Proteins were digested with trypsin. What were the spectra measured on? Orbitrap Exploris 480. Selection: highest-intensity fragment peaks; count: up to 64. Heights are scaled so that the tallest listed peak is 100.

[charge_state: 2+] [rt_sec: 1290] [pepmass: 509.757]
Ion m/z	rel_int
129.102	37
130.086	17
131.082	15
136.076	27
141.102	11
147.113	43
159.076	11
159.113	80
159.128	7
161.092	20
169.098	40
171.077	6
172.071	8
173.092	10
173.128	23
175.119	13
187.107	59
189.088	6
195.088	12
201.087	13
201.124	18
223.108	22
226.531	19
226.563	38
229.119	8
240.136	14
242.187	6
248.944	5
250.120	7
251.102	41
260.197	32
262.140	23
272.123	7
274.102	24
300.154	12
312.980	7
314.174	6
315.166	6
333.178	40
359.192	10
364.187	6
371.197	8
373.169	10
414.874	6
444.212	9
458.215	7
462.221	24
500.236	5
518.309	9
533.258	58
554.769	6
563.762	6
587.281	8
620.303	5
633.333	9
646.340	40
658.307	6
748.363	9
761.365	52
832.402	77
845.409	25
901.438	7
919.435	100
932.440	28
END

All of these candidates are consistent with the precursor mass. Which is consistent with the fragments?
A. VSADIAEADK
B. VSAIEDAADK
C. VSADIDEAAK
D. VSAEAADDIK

A - VSADIAEADK. Number of matched b and y ions: 11 for A, 7 for B, 8 for C and 6 for D.

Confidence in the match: near certain, 99%
Fragment assignments: 129.102: y1-H2O | 130.086: y1-NH3 | 131.082: SA-CO internal | 147.113: y1 | 159.076: SA internal | 159.113: a2 | 169.098: b2-H2O | 173.092: AE-CO internal | 187.107: b2 | 201.087: AE internal | 201.124: DI-CO internal | 229.119: DI internal | 240.136: b3-H2O | 262.140: y2 | 272.123: AEA internal | 274.102: SAD internal | 300.154: ADI internal | 315.166: y3-H2O | 333.178: y3 | 373.169: b4 | 444.212: y4-H2O | 462.221: y4 | 533.258: y5 | 646.340: y6 | 761.365: y7 | 832.402: y8 | 901.438: y9-H2O | 919.435: y9